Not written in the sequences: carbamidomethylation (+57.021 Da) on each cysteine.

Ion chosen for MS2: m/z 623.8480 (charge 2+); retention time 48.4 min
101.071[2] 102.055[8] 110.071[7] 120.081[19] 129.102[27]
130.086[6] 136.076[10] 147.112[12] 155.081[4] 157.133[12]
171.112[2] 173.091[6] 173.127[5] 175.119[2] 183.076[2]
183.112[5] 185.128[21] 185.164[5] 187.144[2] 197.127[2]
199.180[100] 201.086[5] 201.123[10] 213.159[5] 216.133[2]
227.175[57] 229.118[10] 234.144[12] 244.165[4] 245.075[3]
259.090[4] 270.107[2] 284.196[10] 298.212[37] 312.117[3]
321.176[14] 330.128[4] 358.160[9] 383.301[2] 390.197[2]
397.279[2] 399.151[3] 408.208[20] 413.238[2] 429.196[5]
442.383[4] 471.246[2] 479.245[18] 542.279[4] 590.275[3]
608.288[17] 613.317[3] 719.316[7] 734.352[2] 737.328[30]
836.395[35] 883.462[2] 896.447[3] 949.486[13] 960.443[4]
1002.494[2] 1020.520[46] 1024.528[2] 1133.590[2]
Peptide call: IIALVEEASSSK, 99%
Modifications: none
Matched intensity: 86%
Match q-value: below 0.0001
Precursor neutral mass: 1245.681 Da
Annotated peaks: 147.112 -> y1; 234.144 -> y2; 321.176 -> y3; 408.208 -> y4; 479.245 -> y5; 608.288 -> y6; 737.328 -> y7; 836.395 -> y8; 949.486 -> y9; 1020.520 -> y10; 1133.590 -> y11; 227.175 -> b2; 298.212 -> b3; 129.102 -> y1-18; 130.086 -> y1-17; 216.133 -> y2-18; 390.197 -> y4-18; 590.275 -> y6-18; 719.316 -> y7-18; 1002.494 -> y10-18; 199.180 -> a2; 157.133 -> internal IA-28; 173.091 -> internal EA-28; 183.076 -> internal EA-18; 185.128 -> internal IA; 185.164 -> internal LV-28; 201.086 -> internal EA; 201.123 -> internal VE-28; 213.159 -> internal LV; 229.118 -> internal VE; 259.090 -> internal EE; 284.196 -> internal ALV; 312.117 -> internal EEA-18; 330.128 -> internal EEA; 358.160 -> internal VEE; 397.279 -> internal IALV; 413.238 -> internal ALVE; 429.196 -> internal VEEA; 471.246 -> internal LVEE; 102.055 -> imm E

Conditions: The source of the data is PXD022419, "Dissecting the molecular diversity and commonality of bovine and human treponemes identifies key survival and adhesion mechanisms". Conditions of this sample: material: cell pellet. Enzyme used for proteolysis: trypsin. Instrument: Q Exactive.